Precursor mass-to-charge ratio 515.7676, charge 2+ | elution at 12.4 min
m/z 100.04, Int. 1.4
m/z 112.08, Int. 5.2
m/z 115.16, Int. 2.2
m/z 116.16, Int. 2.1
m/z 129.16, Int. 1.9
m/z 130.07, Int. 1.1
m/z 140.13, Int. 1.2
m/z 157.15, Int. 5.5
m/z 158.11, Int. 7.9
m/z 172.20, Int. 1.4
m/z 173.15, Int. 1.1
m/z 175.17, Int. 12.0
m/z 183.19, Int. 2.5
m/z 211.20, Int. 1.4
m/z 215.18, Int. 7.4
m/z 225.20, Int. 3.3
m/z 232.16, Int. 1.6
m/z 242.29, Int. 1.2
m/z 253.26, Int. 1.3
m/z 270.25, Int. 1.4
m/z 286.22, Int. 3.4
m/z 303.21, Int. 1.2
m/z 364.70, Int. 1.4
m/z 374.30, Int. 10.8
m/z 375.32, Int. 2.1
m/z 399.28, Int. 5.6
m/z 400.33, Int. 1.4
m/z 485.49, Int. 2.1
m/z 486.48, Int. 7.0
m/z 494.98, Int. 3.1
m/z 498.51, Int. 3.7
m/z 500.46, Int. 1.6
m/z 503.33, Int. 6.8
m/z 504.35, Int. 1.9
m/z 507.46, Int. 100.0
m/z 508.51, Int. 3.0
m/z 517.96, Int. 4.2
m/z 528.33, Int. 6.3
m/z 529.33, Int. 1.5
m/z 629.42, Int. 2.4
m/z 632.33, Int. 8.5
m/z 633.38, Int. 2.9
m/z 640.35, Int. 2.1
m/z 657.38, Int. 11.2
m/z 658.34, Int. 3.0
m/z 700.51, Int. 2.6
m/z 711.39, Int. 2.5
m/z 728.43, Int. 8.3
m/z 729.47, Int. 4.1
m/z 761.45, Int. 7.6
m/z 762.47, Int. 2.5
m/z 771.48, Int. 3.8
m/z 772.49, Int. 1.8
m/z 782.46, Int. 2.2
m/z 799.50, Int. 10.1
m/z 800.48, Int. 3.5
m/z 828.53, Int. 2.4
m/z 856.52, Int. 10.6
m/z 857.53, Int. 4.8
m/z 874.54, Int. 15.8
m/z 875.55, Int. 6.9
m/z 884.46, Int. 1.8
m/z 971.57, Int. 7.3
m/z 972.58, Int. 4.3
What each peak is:
* 175.17 = y1
* 232.16 = y2
* 303.21 = y3
* 374.30 = y4
* 503.33 = y5
* 632.33 = y6
* 761.45 = y7
* 874.54 = y8
* 399.28 = b3
* 528.33 = b4
* 657.38 = b5
* 728.43 = b6
* 799.50 = b7
* 856.52 = b8
* 157.15 = y1-H2O
* 158.11 = y1-NH3
* 215.18 = y2-NH3
* 286.22 = y3-NH3
* 253.26 = b2-NH3
* 640.35 = b5-NH3
* 711.39 = b6-NH3
* 782.46 = b7-NH3
* 242.29 = a2
* 629.42 = a5
* 700.51 = a6
* 771.48 = a7
* 828.53 = a8
* 375.32 = y4 13C
* 400.33 = b3 13C
* 504.35 = y5 13C
* 529.33 = b4 13C
* 633.38 = y6 13C
* 658.34 = b5 13C
* 729.47 = b6 13C
* 762.47 = y7 13C
* 800.48 = b7 13C
* 875.55 = y8 13C
Putative peptide: RLEEEAAGR - 99%
Mods: none; Formula: C41H71N15O16; Error: +0.3 ppm; Share of listed intensity explained: 53%; Bonds covered: 8 of 8; Source protein: NADPH--hemoprotein reductase (TGME49_219630, S8G8K4); Organism: Toxoplasma gondii; Measured neutral mass: 1029.521 Da

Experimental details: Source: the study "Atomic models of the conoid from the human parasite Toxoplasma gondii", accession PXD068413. The sample originates from Toxoplasma gondii. The proteins had been digested by trypsin. Measured on Orbitrap Eclipse. MS2 resolution: low (0.5 m/z tolerance).